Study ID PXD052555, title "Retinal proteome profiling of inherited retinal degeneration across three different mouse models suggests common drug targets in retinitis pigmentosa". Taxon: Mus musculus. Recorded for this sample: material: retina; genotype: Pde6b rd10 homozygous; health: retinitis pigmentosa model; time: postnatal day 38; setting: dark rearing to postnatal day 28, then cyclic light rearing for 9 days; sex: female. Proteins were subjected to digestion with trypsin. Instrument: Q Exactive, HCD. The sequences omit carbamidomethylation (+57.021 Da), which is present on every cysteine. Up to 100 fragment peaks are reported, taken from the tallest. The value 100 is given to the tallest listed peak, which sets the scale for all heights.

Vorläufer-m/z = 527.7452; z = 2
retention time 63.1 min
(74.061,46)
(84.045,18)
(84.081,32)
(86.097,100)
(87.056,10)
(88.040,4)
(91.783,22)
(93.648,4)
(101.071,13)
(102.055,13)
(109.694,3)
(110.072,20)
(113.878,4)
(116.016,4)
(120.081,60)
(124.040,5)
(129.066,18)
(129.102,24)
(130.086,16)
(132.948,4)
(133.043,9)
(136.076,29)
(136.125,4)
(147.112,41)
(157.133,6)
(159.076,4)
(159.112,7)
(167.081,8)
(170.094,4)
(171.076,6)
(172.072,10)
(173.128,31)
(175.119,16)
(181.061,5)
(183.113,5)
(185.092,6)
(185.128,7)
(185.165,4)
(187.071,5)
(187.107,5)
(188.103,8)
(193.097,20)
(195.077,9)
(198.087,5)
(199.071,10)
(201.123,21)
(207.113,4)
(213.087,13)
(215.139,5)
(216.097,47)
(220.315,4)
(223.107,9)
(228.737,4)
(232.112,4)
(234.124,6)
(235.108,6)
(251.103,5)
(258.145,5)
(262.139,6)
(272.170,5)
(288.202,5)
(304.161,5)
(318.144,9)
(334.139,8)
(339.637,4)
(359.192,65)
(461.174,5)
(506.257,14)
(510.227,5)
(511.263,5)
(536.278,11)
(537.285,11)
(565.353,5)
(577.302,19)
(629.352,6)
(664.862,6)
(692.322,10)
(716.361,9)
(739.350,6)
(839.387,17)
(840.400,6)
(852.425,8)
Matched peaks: 147.112 y1, 262.139 y2, 359.192 y3, 506.257 y4, 577.302 y5, 692.322 y6, 839.387 y7, 216.097 b2, 129.102 y1-H2O, 130.086 y1-NH3, 198.087 b2-H2O, 199.071 b2-NH3, 74.061 a1, 188.103 a2, 334.139 internal FDA, 84.081 K-NH3 immonium, 87.056 N immonium, 88.040 D immonium, 120.081 F immonium
Match: TNFDAFPDK (confidence 0.99)
Mass error: -0.8 ppm | Cleavages seen: 7 of 8 | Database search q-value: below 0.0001 | Neutral mass: 1053.476 Da | Stretches of unproven order: T1-N2